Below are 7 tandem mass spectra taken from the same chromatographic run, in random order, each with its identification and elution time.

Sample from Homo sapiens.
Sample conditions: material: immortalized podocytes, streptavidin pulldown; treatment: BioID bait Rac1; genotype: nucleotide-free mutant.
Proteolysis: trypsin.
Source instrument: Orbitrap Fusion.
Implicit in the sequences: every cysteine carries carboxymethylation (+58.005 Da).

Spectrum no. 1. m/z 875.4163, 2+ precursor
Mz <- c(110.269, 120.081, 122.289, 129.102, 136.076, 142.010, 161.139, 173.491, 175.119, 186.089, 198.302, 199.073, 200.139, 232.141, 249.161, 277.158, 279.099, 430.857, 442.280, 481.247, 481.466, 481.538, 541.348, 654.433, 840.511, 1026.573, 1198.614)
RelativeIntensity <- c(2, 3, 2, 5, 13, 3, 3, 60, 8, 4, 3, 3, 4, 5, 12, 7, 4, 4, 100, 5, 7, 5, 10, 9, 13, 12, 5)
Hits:
1. LYCNGDGEWLVPIGR (confidence 0.99)
Annotation:
imm. Y	136.076
y1	175.119
y2	232.141
a2	249.161
b2	277.158
y4	442.280
y5	541.348
y6	654.433
y7	840.511
y9	1026.573
y11	1198.614
RT: 125.5 min

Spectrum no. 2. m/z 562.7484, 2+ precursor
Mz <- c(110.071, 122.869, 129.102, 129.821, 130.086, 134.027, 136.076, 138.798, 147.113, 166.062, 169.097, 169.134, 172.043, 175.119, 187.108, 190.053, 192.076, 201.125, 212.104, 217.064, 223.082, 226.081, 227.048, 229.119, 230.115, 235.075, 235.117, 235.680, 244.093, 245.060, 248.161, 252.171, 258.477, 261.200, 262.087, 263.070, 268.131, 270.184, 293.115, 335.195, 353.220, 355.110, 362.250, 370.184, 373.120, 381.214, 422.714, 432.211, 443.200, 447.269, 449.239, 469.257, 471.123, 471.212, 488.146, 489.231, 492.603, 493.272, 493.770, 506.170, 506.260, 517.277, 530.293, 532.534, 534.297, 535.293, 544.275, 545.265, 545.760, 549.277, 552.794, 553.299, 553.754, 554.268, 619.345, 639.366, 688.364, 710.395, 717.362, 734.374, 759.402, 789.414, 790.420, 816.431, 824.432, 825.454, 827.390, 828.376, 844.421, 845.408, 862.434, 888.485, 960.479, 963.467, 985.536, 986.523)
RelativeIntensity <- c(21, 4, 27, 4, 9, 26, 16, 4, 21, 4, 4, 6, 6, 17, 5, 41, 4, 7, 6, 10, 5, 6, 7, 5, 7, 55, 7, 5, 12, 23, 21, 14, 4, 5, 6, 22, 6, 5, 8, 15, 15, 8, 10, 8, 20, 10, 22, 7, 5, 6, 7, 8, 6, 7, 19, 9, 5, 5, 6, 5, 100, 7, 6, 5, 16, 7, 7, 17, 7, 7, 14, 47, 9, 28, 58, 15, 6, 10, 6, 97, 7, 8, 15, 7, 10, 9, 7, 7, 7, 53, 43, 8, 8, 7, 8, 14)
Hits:
1. CTQDLGNSTK (confidence 0.99)
Annotation:
y1-H2O	129.102
y1-NH3	130.086
a1	134.027
y1	147.113
int DL-CO	201.125
int TQ-H2O	212.104
int DL	229.119
int TQ	230.115
a2	235.075
int QD	244.093
b2-H2O	245.060
y2	248.161
b2	263.070
y3	335.195
b3-H2O	373.120
y8-H2O 2+	422.714
y4-NH3	432.211
y4	449.239
b4-H2O	488.146
y5-NH3	489.231
y5	506.260
prec-H2O 2+	553.754
y6	619.345
y7	734.374
y8-H2O	844.421
y8-NH3	845.408
y8	862.434
y9	963.467
RT: 33.6 min

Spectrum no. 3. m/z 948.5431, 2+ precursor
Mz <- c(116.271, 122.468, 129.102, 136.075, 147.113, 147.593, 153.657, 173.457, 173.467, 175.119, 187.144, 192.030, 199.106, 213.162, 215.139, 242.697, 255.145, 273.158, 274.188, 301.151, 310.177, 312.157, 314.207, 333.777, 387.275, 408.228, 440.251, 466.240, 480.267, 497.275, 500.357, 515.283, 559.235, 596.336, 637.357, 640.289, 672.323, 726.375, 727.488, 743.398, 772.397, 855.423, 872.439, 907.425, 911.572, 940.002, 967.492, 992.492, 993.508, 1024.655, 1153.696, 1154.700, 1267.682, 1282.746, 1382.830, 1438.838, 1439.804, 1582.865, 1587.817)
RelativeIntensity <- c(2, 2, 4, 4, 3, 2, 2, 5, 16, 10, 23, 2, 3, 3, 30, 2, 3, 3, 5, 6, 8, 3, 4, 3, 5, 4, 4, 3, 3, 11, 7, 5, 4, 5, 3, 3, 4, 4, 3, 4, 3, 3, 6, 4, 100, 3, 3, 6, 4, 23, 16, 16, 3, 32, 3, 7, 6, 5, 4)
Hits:
1. TLVGSGVEELPSNILLVR (confidence 0.99)
Annotation:
y1	175.119
a2	187.144
int LV	213.162
b2	215.139
y2	274.188
int VGSG	301.151
b3	314.207
y3	387.275
b5-H2O	440.251
b6-H2O	497.275
y4	500.357
b6	515.283
b7-H2O	596.336
y6	727.488
b8	743.398
b9	872.439
y8	911.572
b10-H2O	967.492
y9	1024.655
y10	1153.696
y10 13C	1154.700
y11	1282.746
y13	1438.838
y15	1582.865
RT: 128.8 min

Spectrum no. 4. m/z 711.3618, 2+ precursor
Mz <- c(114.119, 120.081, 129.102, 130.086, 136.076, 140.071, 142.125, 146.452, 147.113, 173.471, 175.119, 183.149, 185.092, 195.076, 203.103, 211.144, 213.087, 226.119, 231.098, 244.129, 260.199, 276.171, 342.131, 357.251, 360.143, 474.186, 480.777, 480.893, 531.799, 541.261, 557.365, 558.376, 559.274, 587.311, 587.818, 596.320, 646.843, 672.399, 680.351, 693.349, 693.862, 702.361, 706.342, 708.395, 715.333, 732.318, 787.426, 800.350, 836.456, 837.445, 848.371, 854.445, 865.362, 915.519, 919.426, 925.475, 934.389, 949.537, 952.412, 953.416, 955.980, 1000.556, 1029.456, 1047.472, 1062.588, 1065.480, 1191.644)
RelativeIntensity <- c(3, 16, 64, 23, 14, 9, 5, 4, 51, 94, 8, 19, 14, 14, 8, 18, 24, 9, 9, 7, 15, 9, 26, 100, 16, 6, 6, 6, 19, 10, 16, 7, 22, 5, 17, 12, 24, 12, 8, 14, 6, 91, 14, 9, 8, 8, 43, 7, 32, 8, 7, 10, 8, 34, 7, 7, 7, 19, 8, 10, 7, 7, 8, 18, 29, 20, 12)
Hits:
1. ETEFKDDSLPIK (confidence 0.99)
Annotation:
imm. F	120.081
y1-H2O	129.102
y1-NH3	130.086
y1	147.113
int LP-CO	183.149
a2	203.103
int LP	211.144
b2-H2O	213.087
b2	231.098
int KD	244.129
y2	260.199
int FK	276.171
b3-H2O	342.131
y3	357.251
b3	360.143
y9 2+	531.799
y5	557.365
y10-H2O 2+	587.311
y10 2+	596.320
y11 2+	646.843
y6	672.399
prec-H2O 2+	702.361
b6-H2O	732.318
y7	787.426
b7	865.362
y8	915.519
b8-H2O	934.389
b9-H2O	1047.472
y9	1062.588
b9	1065.480
y10	1191.644
RT: 72.2 min

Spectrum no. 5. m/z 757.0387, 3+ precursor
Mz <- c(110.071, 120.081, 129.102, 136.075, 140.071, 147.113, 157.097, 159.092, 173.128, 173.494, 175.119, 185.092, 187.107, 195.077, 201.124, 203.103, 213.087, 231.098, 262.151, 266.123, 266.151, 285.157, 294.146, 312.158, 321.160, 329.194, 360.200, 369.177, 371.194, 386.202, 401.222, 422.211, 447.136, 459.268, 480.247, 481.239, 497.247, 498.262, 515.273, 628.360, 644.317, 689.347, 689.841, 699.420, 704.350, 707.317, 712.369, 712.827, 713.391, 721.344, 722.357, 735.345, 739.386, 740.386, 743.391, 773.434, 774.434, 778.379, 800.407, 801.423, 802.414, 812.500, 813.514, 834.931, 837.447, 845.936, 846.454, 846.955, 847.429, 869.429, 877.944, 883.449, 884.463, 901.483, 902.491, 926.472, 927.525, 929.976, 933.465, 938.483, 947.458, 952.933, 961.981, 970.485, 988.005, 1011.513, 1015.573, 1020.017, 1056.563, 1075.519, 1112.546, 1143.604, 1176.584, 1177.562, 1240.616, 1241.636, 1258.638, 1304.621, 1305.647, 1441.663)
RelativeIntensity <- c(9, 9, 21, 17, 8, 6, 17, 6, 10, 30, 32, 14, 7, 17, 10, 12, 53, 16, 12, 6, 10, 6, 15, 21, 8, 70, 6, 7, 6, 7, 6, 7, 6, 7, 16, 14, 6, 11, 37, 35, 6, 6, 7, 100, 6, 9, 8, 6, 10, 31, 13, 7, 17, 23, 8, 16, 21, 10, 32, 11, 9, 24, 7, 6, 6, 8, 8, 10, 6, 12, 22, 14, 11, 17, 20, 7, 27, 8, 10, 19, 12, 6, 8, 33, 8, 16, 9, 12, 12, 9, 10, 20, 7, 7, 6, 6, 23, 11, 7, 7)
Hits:
1. ETVGQSLLHQTQM[+15.9949]GDIWPGR (confidence 0.99)
Annotation:
imm. H	110.071
imm. W	159.092
y1	175.119
a2	203.103
b2-H2O	213.087
b2	231.098
int VGQ	285.157
b3-H2O	312.158
y3	329.194
b4-H2O	369.177
b5-H2O	497.247
y4	515.273
y5	628.360
y12-NH3 2+	712.827
y12 2+	721.344
b13 2+	735.345
y6	743.391
y7	800.407
y15-CH4SO 2+	845.936
y15-NH3 2+	869.429
y15 2+	877.944
y8-CH4SO	883.449
y16-NH3 2+	933.465
y17-CH4SO 2+	938.483
y8	947.458
y17-NH3 2+	961.981
y17 2+	970.485
y18-NH3 2+	1011.513
y18 2+	1020.017
y9	1075.519
b11-H2O	1176.584
b11-NH3	1177.562
y11-CH4SO	1240.616
y11	1304.621
b12-NH3	1305.647
y12	1441.663
RT: 102.6 min

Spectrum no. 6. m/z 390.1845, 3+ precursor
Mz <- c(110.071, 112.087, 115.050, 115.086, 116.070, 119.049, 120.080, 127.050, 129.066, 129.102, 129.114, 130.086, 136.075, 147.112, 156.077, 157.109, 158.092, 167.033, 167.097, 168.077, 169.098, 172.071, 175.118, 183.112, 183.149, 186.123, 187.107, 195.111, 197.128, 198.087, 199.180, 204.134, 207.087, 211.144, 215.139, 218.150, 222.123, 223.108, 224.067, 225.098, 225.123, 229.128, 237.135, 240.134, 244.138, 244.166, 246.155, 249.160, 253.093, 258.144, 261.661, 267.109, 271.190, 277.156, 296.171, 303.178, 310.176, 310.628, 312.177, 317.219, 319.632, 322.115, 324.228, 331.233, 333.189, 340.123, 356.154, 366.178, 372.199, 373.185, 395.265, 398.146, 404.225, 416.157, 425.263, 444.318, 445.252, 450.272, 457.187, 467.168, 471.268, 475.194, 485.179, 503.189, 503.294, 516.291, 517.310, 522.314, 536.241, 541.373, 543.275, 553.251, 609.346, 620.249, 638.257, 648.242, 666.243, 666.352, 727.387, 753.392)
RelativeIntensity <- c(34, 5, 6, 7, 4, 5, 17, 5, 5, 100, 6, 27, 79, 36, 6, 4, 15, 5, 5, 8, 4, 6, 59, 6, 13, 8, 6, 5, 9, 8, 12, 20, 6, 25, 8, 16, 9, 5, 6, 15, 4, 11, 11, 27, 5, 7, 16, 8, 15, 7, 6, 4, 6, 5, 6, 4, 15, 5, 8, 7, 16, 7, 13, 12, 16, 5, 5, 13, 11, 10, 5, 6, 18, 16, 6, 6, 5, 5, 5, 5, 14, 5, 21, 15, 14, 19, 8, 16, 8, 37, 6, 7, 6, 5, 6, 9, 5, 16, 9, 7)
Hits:
1. YDHSYLGSAR (confidence 0.99)
Annotation:
imm. H	110.071
imm. R-NH3	112.087
imm. R	129.114
imm. Y	136.075
y1-H2O	157.109
y1-NH3	158.092
y3 2+	167.097
y1	175.118
y2-NH3	229.128
int LGS-H2O	240.134
y2	246.155
int LGS	258.144
int DHS-H2O	322.115
y3	333.189
int DHS	340.123
y4-H2O	372.199
y4-NH3	373.185
b3-H2O	398.146
b3	416.157
a4	475.194
b4-H2O	485.179
b4	503.189
y5	503.294
a5	638.257
b5-H2O	648.242
b5	666.243
y6	666.352
y7	753.392
RT: 43.0 min

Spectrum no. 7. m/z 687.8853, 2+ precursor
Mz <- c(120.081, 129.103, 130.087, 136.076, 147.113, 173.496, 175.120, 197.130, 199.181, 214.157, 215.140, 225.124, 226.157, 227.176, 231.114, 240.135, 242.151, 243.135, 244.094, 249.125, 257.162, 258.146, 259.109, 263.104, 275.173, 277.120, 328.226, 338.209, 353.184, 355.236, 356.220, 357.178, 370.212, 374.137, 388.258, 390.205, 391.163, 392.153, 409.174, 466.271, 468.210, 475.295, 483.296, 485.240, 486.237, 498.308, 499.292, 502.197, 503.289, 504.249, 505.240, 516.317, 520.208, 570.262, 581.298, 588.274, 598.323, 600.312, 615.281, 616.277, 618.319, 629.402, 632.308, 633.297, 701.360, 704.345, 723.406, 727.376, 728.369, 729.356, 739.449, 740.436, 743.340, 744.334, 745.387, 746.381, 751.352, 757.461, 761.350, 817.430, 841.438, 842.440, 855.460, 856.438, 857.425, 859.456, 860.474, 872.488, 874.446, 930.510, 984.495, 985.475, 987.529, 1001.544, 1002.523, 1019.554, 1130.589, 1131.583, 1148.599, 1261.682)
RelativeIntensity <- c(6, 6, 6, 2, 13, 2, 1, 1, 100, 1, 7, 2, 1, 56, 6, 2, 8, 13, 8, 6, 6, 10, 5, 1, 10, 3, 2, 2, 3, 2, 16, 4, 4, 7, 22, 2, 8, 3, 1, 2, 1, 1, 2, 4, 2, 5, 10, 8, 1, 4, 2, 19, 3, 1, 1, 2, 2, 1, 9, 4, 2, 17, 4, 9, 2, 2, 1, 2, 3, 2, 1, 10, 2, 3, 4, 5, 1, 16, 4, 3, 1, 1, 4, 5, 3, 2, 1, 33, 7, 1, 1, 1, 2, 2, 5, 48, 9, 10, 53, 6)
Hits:
1. LLEFDQLQLQK (confidence 0.99)
Annotation:
imm. F	120.081
y1-H2O	129.103
y1-NH3	130.087
y1	147.113
a2	199.181
int QL-CO	214.157
int LE-CO	215.140
int LE-H2O	225.124
b2	227.176
int QL	242.151
int LE	243.135
int DQ	244.094
int EF-CO	249.125
y2-H2O	257.162
y2-NH3	258.146
int EF-H2O	259.109
int FD	263.104
y2	275.173
int EF	277.120
a3	328.226
b3-H2O	338.209
int LQL	355.236
b3	356.220
int DQL	357.178
int QLQ	370.212
y3	388.258
int LEF	390.205
int FDQ	391.163
a4	475.295
int QLQL	483.296
int DQLQ	485.240
y4-H2O	498.308
y4-NH3	499.292
b4	503.289
int FDQL	504.249
y4	516.317
int EFDQ	520.208
b5-H2O	600.312
b5	618.319
y5	629.402
b6-H2O	728.369
b6-NH3	729.356
y6-NH3	740.436
b6	746.381
y6	757.461
b7-NH3	842.440
y7-NH3	855.460
b7	859.456
y7	872.488
b8	987.529
y8-H2O	1001.544
y8-NH3	1002.523
y8	1019.554
y9-H2O	1130.589
y9-NH3	1131.583
y9	1148.599
y10	1261.682
RT: 110.5 min